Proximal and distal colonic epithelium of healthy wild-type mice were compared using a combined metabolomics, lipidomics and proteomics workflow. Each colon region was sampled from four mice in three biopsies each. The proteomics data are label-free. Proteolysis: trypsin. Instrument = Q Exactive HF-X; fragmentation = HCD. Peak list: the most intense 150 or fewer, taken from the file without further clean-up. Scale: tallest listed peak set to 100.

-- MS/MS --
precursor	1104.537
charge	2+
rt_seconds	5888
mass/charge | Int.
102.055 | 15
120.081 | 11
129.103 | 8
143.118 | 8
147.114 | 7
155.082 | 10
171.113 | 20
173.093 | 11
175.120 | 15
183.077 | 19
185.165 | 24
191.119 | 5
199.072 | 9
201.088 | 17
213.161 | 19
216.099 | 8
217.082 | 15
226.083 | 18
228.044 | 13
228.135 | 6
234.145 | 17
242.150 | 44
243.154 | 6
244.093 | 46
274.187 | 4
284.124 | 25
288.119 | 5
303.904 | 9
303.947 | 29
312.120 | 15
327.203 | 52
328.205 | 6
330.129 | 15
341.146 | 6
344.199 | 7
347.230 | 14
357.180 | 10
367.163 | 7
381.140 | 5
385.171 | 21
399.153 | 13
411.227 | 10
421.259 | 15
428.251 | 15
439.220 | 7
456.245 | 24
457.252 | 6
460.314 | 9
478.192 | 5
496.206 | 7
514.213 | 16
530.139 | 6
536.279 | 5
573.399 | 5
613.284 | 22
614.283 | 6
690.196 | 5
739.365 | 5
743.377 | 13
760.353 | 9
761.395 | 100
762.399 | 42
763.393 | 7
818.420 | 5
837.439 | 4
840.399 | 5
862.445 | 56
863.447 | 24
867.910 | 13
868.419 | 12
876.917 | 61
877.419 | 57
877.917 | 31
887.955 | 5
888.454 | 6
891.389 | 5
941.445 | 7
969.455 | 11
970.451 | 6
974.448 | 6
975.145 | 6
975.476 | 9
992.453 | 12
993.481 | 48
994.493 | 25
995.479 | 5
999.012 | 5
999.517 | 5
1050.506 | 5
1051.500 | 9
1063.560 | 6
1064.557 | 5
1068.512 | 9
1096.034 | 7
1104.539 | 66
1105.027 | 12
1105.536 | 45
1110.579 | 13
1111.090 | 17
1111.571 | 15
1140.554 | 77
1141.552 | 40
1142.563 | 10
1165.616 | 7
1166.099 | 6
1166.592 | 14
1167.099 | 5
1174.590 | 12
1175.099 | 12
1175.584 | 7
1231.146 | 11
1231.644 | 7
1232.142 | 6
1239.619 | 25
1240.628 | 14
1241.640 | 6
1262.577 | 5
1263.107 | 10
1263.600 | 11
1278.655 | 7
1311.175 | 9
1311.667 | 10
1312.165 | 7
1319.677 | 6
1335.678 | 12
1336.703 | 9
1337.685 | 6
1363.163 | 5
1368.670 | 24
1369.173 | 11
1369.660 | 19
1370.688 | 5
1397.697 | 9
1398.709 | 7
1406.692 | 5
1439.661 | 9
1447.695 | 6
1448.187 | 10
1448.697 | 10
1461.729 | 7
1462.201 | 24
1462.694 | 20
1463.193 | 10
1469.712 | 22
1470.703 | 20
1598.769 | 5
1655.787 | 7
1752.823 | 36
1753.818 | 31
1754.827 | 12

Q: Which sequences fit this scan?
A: VINEPGETEVFMTPQDFVR
Posterior probability: 0.99

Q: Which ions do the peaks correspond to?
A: 761.40 -> y6; 1140.55 -> y9; 1104.54 -> p(2+); 876.92 -> y15(2+); 877.42 -> y15(2+)+i; 862.45 -> y7; 327.20 -> b3; 993.48 -> y8; 244.09 -> int. NE; 762.40 -> y6+i; 1141.55 -> y9+i; 1752.82 -> y15; 1753.82 -> y15+i; 877.92 -> y15(2+)+2i; 284.12 -> int. EPG; 1239.62 -> y10; 994.49 -> y8+i; 863.45 -> y7+i; 456.25 -> b4; 1368.67 -> y11; 185.17 -> a2; 1469.71 -> y12; 613.28 -> int. PGETEV; 385.17 -> int. PGET; 1470.70 -> y12+i; 213.16 -> b2; 226.08 -> int. NE-H2O; 514.21 -> int. PGETE; 175.12 -> y1; 428.25 -> a4; 421.26 -> y3; 102.06 -> immonium E; 1240.63 -> y10+i; 867.91 -> y15-H2O(2+); 743.38 -> y6-H2O; 868.42 -> y15-H2O(2+)+i; 1754.83 -> y15+2i; 120.08 -> immonium F; 969.46 -> b9; 155.08 -> int. PG; 357.18 -> int. INE; 1448.70 -> b13+i; 1142.56 -> y9+2i; 975.48 -> y8-H2O; 1068.51 -> b10; 1051.50 -> b10-NH3; 216.10 -> int. NE-CO; 1655.79 -> y14; 439.22 -> b4-NH3; 941.45 -> y16(2+); 1096.03 -> p-NH3(2+); 970.45 -> b9+i; 228.14 -> int. IN; 614.28 -> int. PGETEV+i; 341.15 -> int. NEP; 457.25 -> b4+i; 1241.64 -> y10+2i; 328.21 -> b3+i; 1447.70 -> b13; 840.40 -> b8; 288.12 -> int. GET; 739.37 -> b7; 1598.77 -> y13; 1050.51 -> b10-H2O; 536.28 -> y4; 274.19 -> y2
Further peaks fit a co-eluting peptide: EAESC[+57.0215]DC[+57.0215]LQGFQLTHSLGGGTGSGMGTLLISK [z=3] - 147.11 -> y1; 201.09 -> b2; 234.15 -> y2; 330.13 -> b3; 347.23 -> y3; 460.31 -> y4; 573.40 -> y5